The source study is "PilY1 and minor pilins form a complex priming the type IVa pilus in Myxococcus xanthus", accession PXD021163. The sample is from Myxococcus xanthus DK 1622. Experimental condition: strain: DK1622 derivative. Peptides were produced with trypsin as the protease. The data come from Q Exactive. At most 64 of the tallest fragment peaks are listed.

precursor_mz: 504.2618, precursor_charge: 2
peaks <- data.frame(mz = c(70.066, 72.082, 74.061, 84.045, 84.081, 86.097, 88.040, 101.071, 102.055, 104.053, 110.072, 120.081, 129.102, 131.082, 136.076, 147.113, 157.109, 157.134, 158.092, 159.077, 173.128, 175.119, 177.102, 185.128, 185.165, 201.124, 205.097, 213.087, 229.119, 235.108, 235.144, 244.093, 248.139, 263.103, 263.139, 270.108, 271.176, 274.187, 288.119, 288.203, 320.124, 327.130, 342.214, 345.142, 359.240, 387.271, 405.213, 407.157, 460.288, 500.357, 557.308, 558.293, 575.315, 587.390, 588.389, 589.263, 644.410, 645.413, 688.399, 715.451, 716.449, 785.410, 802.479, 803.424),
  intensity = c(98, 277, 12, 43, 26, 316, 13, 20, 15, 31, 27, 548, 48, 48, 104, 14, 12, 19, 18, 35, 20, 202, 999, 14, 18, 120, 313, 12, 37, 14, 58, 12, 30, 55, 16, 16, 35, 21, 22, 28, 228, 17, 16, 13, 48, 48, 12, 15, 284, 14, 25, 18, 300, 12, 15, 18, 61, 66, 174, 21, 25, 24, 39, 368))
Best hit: GFDLDTAIR [99%]
Modified residues: none
Theoretical neutral mass: 1006.5084 Da
Error: +0.7 ppm
Matched intensity: 76%
Bond coverage: 7 of 8
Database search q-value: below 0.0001
Protein match: Peptidase M1 membrane alanine aminopeptidase domain-containing protein (MXAN_3159, Q1D7L1)
Protein's organism: Myxococcus xanthus
Precursor neutral mass: 1006.509 Da
Peak identities:
175.119 y1
288.203 y2
359.240 y3
460.288 y4
575.315 y5
688.399 y6
803.424 y7
205.097 b2
320.124 b3
157.109 y1-H2O
158.092 y1-NH3
271.176 y2-NH3
342.214 y3-NH3
557.308 y5-H2O
558.293 y5-NH3
785.410 y7-H2O
177.102 a2
157.134 int AI-CO
185.128 int AI
201.124 int DL-CO
229.119 int DL
235.108 int FD-CO
263.103 int FD
270.108 int DTA-H2O
288.119 int DTA
74.061 imm(T)
86.097 imm(L/I)
88.040 imm(D)
120.081 imm(F)